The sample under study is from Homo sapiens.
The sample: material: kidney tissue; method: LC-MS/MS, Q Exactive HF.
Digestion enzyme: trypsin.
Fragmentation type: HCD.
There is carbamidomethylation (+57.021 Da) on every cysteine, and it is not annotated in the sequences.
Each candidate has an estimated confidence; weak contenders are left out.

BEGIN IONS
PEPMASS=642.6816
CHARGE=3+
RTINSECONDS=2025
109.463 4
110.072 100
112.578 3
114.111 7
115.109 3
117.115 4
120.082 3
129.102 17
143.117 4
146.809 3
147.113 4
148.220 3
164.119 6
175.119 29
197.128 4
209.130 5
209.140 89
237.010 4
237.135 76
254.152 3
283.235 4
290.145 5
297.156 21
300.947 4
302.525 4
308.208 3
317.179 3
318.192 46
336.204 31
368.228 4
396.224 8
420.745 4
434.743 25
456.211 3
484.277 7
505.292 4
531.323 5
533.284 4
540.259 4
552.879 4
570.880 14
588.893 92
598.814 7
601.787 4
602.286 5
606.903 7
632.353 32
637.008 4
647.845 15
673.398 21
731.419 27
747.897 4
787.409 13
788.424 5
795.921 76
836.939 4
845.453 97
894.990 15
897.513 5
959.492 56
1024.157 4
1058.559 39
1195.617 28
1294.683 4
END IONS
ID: HVVPAQVHVNGDAALKDR (0.99)
Modifications: none
Elemental formula: C83H136N28O25
Monoisotopic mass: 1925.0231 Da
Precursor error: -0.1 ppm
Matched intensity: 78%
Cleavages seen: 13 of 17
Species: Homo sapiens
Order not fixed by the main ion series: P4-Q6, L15-K16
Fragment assignments:
- 110.072: imm H
- 175.119: y1
- 197.128: int(VP)
- 209.140: a2
- 237.135: b2
- 290.145: y2
- 297.156: int(PAQ)
- 308.208: a3
- 318.192: b3-H2O
- 336.204: b3
- 396.224: int(VPAQ)
- 434.743: b8^2
- 484.277: b9^2
- 531.323: y4
- 533.284: int(PAQVH)
- 632.353: b6
- 637.008: parent-NH3^3
- 647.845: y12^2
- 673.398: y6
- 731.419: b7
- 787.409: y15-NH3^2
- 788.424: y7
- 795.921: y15^2
- 836.939: y16-NH3^2
- 845.453: y8
- 894.990: y17^2
- 959.492: y9
- 1058.559: y10
- 1195.617: y11
- 1294.683: y12